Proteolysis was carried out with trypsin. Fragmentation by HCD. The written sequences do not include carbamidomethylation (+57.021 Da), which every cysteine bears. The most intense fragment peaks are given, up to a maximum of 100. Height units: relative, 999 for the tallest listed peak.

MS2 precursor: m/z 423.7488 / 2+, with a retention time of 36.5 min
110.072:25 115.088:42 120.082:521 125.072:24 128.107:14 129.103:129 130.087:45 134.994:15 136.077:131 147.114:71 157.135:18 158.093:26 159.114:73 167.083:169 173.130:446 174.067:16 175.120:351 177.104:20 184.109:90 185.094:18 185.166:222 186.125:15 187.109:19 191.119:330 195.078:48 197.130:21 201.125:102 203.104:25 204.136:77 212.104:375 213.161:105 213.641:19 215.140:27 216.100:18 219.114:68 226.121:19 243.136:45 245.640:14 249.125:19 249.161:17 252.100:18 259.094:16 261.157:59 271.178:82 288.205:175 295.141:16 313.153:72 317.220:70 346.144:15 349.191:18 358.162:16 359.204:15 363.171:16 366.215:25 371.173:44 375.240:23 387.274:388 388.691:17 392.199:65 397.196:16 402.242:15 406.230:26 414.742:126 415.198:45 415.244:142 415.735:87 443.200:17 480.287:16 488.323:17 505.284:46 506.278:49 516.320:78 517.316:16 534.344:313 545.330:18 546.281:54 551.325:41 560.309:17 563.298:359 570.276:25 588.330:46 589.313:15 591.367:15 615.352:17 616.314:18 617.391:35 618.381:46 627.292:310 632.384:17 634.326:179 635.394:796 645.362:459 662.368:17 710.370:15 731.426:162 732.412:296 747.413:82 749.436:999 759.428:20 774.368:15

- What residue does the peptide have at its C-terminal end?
  That is arginine (R).

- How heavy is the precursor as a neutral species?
  It is 845.483 Da, since (m/z − 1.00728) × 2 gives that value.

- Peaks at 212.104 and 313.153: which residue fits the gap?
  The step is 101.049; threonine (T) has residue mass 101.048 and matches it.

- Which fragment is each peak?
  749.436: y6; 635.394: y5; 120.082: Imm-F; 387.274: y3; 212.104: b2; 175.120: y1; 534.344: y4; 732.412: y6-NH3; 185.166: internal-VI-CO; 288.205: y2; 731.426: y6-H2O; 414.742: precursor-H2O^2; 213.161: internal-VI; 184.109: a2; 271.178: y2-NH3; 313.153: b3; 195.078: b2-NH3; 158.093: y1-NH3; 366.215: y6-H2O^2; 249.125: internal-TF; 216.100: internal-NT; 443.200: b4-NH3; 295.141: b3-H2O; 363.171: internal-NTF; 517.316: y4-NH3

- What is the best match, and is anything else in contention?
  {"PNTFVIR": "99%"}

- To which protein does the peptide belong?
  RAC-beta serine/threonine-protein kinase (AKT2, P31751), residues 70 to 76.

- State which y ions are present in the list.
  y1, y2, y3, y4, y5 and y6.

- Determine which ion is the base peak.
  m/z 749.436 is y6: the last 6 residues (NTFVIR), charge 1+.

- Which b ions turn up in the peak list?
  b2 and b3.